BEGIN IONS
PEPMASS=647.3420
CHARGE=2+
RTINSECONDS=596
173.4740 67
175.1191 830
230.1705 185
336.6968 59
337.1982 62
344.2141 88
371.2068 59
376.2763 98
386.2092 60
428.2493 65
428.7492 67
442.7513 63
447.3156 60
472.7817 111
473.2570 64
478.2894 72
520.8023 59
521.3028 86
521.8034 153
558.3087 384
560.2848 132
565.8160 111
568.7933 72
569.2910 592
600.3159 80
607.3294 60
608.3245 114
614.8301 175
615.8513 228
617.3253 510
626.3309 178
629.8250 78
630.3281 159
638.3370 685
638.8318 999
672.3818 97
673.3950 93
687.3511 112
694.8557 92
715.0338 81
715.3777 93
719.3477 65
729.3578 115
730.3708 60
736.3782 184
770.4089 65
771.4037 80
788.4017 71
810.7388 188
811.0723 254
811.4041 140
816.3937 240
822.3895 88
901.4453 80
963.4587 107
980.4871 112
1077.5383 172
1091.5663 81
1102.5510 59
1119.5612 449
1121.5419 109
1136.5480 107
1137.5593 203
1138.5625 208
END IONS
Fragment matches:
y1	175.1191
y3	478.2894
y4	607.3294
y5	736.3782
b1	344.2141
b3	558.3087
b4	687.3511
b5	816.3937
b6	963.4587
b7	1119.5612
b7^2	560.2848
y5-17	719.3477
a5	788.4017
a7	1091.5663
precursor-18^2	638.3370
precursor-17^2	638.8318
intact tag	230.1705
Potential peptides: {"(tmt)-NVDEEFRR": 0.98}
Calculated mass: 1292.6676 Da
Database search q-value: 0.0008

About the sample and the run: In terms of species, the sample is from Chlamydomonas reinhardtii. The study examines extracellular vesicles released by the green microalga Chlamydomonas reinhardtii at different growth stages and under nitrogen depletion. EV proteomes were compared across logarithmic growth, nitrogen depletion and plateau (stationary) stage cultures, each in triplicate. Recorded for this sample: material: extracellular vesicles from culture medium. The protease used was trypsin. Instrument: Orbitrap Fusion, HCD.